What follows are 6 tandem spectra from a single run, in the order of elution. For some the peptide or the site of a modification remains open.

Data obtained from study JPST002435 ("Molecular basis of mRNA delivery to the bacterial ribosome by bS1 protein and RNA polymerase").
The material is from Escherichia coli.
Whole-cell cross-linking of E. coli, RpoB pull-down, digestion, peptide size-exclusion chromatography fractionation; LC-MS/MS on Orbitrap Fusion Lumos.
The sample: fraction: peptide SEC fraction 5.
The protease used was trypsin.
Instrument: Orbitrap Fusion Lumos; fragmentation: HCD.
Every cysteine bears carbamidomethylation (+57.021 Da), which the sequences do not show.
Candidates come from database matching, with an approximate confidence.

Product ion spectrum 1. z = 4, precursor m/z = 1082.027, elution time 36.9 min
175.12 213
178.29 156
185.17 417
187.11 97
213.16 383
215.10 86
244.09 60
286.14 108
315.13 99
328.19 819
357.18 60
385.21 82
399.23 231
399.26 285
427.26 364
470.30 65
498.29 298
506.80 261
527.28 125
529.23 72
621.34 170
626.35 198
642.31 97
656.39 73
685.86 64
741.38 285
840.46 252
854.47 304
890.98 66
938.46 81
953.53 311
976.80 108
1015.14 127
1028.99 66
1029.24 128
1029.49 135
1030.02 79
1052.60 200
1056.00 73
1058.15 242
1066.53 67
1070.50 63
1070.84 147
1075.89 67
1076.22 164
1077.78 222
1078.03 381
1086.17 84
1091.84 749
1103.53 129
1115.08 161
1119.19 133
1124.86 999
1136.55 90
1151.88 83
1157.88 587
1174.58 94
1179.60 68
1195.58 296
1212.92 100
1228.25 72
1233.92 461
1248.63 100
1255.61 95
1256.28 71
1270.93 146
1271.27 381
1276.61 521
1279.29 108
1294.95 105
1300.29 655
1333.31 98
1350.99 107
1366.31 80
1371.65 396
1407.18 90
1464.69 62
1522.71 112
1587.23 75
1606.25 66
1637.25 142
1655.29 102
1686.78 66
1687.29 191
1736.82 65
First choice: LVDVAQDLVVTEDDCGTHEGIMM[Oxidation]TPVIEGGDVKEPLRDR (uncertain, 55%); else LVDVAQDLVVTEDDCGTHEGIM[Oxidation]MTPVIEGGDVKEPLRDR (uncertain, 45%)
Too few site-determining ions to place the modification firmly.
Assignments, assuming the first: {"y1": 175.12, "a2": 185.17, "VD-CO internal": 187.11, "b2": 213.16, "VD internal": 215.10, "QD internal": 244.09, "DVA internal": 286.14, "AQD internal": 315.13, "b3": 328.19, "QDL internal": 357.18, "VDVA internal": 385.21, "VIEG internal": 399.23, "a4": 399.26, "b4": 427.26, "a5": 470.30, "b5": 498.29, "y8++": 506.80, "y11++": 621.34, "b6": 626.35, "y5": 656.39, "y12++": 685.86, "b7": 741.38, "y15++": 840.46, "b8": 854.47, "y16++": 890.98, "y25+++": 938.46, "b9": 953.53, "y26+++": 976.80, "y27+++": 1015.14, "y37++++": 1028.99, "y37++++ M+1": 1029.24, "y37++++ M+2": 1029.49, "y18++": 1030.02, "b10": 1052.60, "y28+++": 1058.15, "precursor-NH3++++": 1077.78, "precursor-NH3++++ M+1": 1078.03, "y29+++": 1091.84, "y20++": 1115.08, "y30+++": 1124.86, "y31+++": 1157.88, "y21++": 1179.60, "y32+++": 1195.58, "y33+++": 1233.92, "y34+++": 1276.61, "y35+++": 1300.29, "y36+++": 1333.31, "y37+++": 1371.65, "y25++": 1407.18, "y26++": 1464.69, "y29++": 1637.25, "y30++": 1686.78, "y30++ M+1": 1687.29}

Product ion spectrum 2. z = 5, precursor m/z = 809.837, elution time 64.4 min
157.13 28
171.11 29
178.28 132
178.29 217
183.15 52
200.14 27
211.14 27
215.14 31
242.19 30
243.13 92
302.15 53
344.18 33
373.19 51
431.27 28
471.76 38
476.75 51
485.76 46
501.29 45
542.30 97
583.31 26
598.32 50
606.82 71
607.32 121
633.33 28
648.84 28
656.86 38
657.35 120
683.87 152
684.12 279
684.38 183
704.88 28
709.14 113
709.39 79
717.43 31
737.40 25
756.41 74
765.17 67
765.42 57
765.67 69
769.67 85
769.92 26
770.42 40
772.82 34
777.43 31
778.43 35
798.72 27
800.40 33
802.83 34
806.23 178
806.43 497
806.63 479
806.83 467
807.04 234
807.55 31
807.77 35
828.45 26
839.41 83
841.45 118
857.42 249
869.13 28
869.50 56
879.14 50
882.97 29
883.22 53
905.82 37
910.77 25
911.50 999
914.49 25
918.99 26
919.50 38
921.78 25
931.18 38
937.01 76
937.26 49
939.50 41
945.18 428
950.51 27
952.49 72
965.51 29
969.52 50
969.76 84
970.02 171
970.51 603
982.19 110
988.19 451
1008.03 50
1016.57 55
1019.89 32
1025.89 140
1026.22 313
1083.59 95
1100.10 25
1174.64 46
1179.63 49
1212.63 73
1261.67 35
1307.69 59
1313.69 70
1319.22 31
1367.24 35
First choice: GLMAKPDGSIIETPITANFREGLNVLQYFISTHGARK (secure, 99%)
Assignments: {"b2": 171.11, "PI-CO internal": 183.15, "AK internal": 200.14, "PI internal": 211.14, "IT internal": 215.14, "IE internal": 243.13, "b3": 302.15, "IET internal": 344.18, "b4": 373.19, "y4": 431.27, "b10-H2O++": 476.75, "b10++": 485.76, "b5": 501.29, "b11++": 542.30, "PDGSII internal": 583.31, "b12++": 606.82, "b13++": 657.35, "y7": 756.41, "precursor-H2O^5": 806.23, "precursor-NH3^5": 806.43, "precursor-NH3^5 M+1": 806.63, "precursor-NH3^5 M+2": 806.83, "precursor-NH3^5 M+3": 807.04, "y21+++": 807.77, "b9-H2O": 839.41, "y22+++": 841.45, "b9": 857.42, "y8": 869.50, "y23+++": 879.14, "y24+++": 911.50, "y25+++": 945.18, "b10-H2O": 952.49, "b10": 970.51, "y26+++": 988.19, "y9": 1016.57, "y27+++": 1025.89, "y27+++ M+1": 1026.22, "b11": 1083.59, "y10": 1179.63, "b12": 1212.63, "y22++": 1261.67, "y11": 1307.69, "b13": 1313.69}

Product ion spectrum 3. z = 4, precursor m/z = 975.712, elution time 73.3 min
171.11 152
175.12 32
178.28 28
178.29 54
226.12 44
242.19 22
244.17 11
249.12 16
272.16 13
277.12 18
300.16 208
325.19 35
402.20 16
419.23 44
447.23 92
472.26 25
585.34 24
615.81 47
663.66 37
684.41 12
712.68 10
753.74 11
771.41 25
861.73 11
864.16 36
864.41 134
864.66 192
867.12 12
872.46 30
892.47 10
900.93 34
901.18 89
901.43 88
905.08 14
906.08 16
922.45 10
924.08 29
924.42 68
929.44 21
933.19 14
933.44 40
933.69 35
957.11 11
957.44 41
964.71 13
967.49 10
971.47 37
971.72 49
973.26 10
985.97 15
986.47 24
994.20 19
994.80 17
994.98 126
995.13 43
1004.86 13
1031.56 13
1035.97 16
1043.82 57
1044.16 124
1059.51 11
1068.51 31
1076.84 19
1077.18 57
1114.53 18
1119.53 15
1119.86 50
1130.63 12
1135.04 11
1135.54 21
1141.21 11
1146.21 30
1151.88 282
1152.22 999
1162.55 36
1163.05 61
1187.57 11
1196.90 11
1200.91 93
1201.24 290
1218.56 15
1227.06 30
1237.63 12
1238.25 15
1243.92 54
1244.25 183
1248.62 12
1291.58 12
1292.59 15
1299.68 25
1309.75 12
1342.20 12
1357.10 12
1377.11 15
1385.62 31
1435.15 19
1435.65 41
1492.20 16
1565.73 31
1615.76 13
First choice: GLEFPQVFIVGMEEGMFPSQMSLDEGGRLEEERR (probable, 90%)
Assignments: {"b2": 171.11, "y1": 175.12, "a3": 272.16, "b3": 300.16, "PQV internal": 325.19, "a4": 419.23, "b4": 447.23, "FPQV internal": 472.26, "PQVFI internal": 585.34, "y10++": 615.81, "y17+++": 663.66, "PQVFIV internal": 684.41, "y18+++": 712.68, "b7": 771.41, "y31++++": 900.93, "y31++++ M+1": 901.18, "y31++++ M+2": 901.43, "y23+++": 905.08, "y24+++": 924.08, "y24+++ M+1": 924.42, "y32++++": 933.19, "y32++++ M+1": 933.44, "y32++++ M+2": 933.69, "y25+++": 957.11, "precursor-NH3++++": 971.47, "precursor-NH3++++ M+1": 971.72, "y17-H2O++": 985.97, "y17-NH3++": 986.47, "y26+++": 994.80, "y17++": 994.98, "y26+++ M+1": 995.13, "b9": 1031.56, "y27+++": 1043.82, "y27+++ M+1": 1044.16, "y18-H2O++": 1059.51, "y18++": 1068.51, "y28+++": 1076.84, "y28+++ M+1": 1077.18, "y29+++": 1119.53, "y29+++ M+1": 1119.86, "b10": 1130.63, "y30+++": 1151.88, "y30+++ M+1": 1152.22, "y20++": 1162.55, "y20++ M+1": 1163.05, "y31+++": 1200.91, "y31+++ M+1": 1201.24, "y21-NH3++": 1218.56, "y21++": 1227.06, "y32+++": 1243.92, "y32+++ M+1": 1244.25, "y22++": 1291.58, "y23++": 1357.10, "y24-NH3++": 1377.11, "y24++": 1385.62, "y25++": 1435.15, "y25++ M+1": 1435.65}

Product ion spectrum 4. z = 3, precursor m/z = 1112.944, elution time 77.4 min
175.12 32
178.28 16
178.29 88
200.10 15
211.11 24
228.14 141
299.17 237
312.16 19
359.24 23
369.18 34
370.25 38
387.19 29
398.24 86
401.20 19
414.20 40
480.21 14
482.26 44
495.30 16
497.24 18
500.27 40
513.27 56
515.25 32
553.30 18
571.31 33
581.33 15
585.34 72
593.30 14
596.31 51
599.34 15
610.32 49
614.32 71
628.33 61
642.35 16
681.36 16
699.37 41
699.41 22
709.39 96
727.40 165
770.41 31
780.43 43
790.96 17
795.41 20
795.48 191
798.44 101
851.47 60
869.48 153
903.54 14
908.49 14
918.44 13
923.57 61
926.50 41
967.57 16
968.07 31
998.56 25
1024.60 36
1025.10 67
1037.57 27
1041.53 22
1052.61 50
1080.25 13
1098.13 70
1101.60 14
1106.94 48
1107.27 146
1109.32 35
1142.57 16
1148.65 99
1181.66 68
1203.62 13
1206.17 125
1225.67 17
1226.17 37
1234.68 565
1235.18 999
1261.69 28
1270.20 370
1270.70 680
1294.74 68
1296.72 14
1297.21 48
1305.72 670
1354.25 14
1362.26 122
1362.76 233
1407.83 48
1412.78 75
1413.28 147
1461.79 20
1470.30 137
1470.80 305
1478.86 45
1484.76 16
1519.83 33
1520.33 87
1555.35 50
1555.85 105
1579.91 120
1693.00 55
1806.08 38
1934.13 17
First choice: VQAVDTIAAGDTFNGALITALLEEKPLPEAIR (secure, 99%)
Assignments: {"y1": 175.12, "QA internal": 200.10, "b2-NH3": 211.11, "b2": 228.14, "b3": 299.17, "y3": 359.24, "EEK-H2O internal": 369.18, "a4": 370.25, "EEK internal": 387.19, "b4": 398.24, "DTIA internal": 401.20, "QAVD internal": 414.20, "LEEK internal": 500.27, "b5": 513.27, "y5": 585.34, "b6-H2O": 596.31, "b6": 614.32, "a7": 699.41, "b7-H2O": 709.39, "b7": 727.40, "b8-H2O": 780.43, "y7": 795.48, "b8": 798.44, "b9-H2O": 851.47, "b9": 869.48, "y16++": 903.54, "b10-H2O": 908.49, "y8": 923.57, "b10": 926.50, "y18++": 967.57, "y18++ M+1": 968.07, "y19++": 1024.60, "y19++ M+1": 1025.10, "b11": 1041.53, "y9": 1052.61, "y20++": 1098.13, "precursor-H2O+++": 1106.94, "precursor-NH3+++": 1107.27, "b12": 1142.57, "y21++": 1148.65, "y10": 1181.66, "y22++": 1206.17, "y23-H2O++": 1225.67, "y23-NH3++": 1226.17, "y23++": 1234.68, "y23++ M+1": 1235.18, "y24-NH3++": 1261.69, "y24++": 1270.20, "y24++ M+1": 1270.70, "y11": 1294.74, "y25-H2O++": 1296.72, "y25-NH3++": 1297.21, "y25++": 1305.72, "y26++": 1362.26, "y26++ M+1": 1362.76, "y12": 1407.83, "y27++": 1412.78, "y27++ M+1": 1413.28, "y28-NH3++": 1461.79, "y28++": 1470.30, "y28++ M+1": 1470.80, "y13": 1478.86, "y29++": 1519.83, "y29++ M+1": 1520.33, "y30++": 1555.35, "y30++ M+1": 1555.85, "y14": 1579.91, "y15": 1693.00, "y16": 1806.08, "y18": 1934.13}

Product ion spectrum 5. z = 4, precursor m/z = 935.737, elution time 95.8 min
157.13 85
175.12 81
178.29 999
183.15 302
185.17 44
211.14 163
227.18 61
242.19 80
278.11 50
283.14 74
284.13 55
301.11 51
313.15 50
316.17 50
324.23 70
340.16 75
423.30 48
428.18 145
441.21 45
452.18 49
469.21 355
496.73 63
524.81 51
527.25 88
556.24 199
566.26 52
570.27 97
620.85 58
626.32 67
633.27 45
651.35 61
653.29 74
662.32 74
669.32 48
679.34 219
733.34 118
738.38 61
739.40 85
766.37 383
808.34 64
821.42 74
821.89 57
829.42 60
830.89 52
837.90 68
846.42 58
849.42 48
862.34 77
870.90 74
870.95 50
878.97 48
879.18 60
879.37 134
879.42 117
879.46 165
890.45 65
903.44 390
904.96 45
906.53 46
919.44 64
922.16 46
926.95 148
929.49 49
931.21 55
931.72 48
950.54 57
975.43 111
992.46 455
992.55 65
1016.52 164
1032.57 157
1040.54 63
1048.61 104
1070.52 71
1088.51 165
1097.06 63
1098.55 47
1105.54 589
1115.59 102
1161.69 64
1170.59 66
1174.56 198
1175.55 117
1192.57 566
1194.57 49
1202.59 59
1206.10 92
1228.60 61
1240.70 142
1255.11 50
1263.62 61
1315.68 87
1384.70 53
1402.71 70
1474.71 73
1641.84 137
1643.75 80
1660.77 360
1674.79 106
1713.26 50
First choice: ALMM[Oxidation]STNNILSPANGEP[Oxidation]IIVPSQDVVLGLYYMTR (uncertain, 45%); else ALMM[Oxidation]STNNILSP[Oxidation]ANGEPIIVPSQDVVLGLYYMTR (outside chance, 35%)
Too few site-determining ions to place the modification firmly.
Assignments, assuming the first: {"a2": 157.13, "y1": 175.12, "PAN internal": 283.14, "NGE internal": 301.11, "PSQ internal": 313.15, "b3": 316.17, "PANG internal": 340.16, "IIVP internal": 423.30, "PSQD internal": 428.18, "PANGE internal": 469.21, "PSQDV internal": 527.25, "y4": 570.27, "PSQDVV internal": 626.32, "b6-H2O": 633.27, "y5": 733.34, "y14++": 821.42, "y6": 846.42, "b8-NH3": 862.34, "y15++": 870.95, "b8": 879.37, "y7": 903.44, "b9-NH3": 975.43, "b9": 992.46, "y8": 1016.52, "b10-NH3": 1088.51, "b10": 1105.54, "y9": 1115.59, "b11-H2O": 1174.56, "b11-NH3": 1175.55, "b11": 1192.57, "b14": 1474.71, "y14": 1641.84, "b16-NH3": 1643.75, "b16": 1660.77}

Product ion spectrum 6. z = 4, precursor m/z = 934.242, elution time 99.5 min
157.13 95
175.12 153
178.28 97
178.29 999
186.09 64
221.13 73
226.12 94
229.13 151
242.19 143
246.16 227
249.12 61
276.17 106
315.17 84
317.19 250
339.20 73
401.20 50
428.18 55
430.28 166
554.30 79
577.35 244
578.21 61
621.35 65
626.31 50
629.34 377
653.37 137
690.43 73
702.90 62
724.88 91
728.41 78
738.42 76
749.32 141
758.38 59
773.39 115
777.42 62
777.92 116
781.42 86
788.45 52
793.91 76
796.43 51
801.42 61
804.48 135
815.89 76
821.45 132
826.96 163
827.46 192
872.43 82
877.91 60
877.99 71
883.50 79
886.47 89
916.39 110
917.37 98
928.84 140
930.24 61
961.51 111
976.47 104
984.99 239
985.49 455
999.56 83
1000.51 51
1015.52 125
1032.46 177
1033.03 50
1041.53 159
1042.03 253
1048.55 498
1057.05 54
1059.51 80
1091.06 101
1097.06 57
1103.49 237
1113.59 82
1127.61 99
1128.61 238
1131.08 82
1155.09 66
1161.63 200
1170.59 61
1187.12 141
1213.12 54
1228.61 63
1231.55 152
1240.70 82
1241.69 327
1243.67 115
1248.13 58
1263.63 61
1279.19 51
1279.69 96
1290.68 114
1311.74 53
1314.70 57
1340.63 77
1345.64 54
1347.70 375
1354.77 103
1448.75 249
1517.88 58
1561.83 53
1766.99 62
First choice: FTPQGEILLQLANQVLPQISQALQACNEPQQTR (secure, 99%)
Assignments: {"y1": 175.12, "a2": 221.13, "b2": 249.12, "y2": 276.17, "y5++": 315.17, "LPQ internal": 339.20, "PQISQ internal": 554.30, "y5": 629.34, "y6": 758.38, "b7": 773.39, "y14++": 815.89, "y7": 872.43, "b8": 886.47, "y17-NH3++": 976.47, "y17++": 984.99, "y17++ M+1": 985.49, "b9": 999.56, "y8": 1032.46, "y18++": 1041.53, "y18++ M+1": 1042.03, "y19++": 1091.06, "y9": 1103.49, "b10": 1127.61, "y20++": 1155.09, "y10": 1231.55, "b11": 1240.70, "b12": 1311.74}
Probably co-isolated: LKDMALEDVLIITGELDENLFLAAR/3 at m/z 934.84, with b2 242.19, y2 246.16, y3 317.19, y4 430.28, y5 577.35, y6 690.43, b7 801.42, y7 804.48, b9 1015.52, y9 1048.55, b10 1128.61, y10 1161.63, b11 1241.69, y11 1290.68, y12 1347.70, b12 1354.77, y13 1448.75, y14 1561.83